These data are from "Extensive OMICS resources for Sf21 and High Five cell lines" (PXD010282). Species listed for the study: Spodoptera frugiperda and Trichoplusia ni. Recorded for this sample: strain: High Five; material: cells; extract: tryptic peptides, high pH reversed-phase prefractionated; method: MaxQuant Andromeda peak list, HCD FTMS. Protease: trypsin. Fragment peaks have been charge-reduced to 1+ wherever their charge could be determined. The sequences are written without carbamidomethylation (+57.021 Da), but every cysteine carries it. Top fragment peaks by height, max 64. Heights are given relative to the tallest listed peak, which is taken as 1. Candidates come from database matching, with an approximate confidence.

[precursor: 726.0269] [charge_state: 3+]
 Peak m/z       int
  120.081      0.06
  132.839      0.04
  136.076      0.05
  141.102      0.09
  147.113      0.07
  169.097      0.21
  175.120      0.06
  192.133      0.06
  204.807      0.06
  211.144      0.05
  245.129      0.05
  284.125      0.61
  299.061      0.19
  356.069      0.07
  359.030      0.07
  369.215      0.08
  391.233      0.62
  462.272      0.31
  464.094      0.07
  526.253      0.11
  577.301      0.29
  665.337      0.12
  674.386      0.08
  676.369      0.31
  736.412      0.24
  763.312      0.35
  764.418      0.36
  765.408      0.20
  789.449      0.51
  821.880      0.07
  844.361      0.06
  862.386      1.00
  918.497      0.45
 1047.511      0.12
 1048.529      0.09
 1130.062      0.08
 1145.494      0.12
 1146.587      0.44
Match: S(ph)PDRGGLVPADIEIVDAPFK
P(correct): 0.90
Formula: C94H151N24O33P | Calculated monoisotopic mass: 2175.0613 Da | Mass error: -1.1 ppm | Cleavages seen: 11 of 19 | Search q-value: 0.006 | Taxon: Trichoplusia ni
Explained peaks: 120.08: imm(F) | 141.10: internal-PA-CO | 147.11: y1 | 169.10: internal-PA | 245.13: internal-PF | 284.13: internal-PAD | 391.23: y3 | 462.27: y4 | 526.25: internal-PADIE | 577.30: y5 | 665.34: b7-H3PO4 | 676.37: y6 | 763.31: b7 | 764.42: b8-H3PO4 | 789.45: y7 | 844.36: b8-H2O | 862.39: b8 | 918.50: y8 | 1047.51: b11-H3PO4 | 1145.49: b11 | 1146.59: y10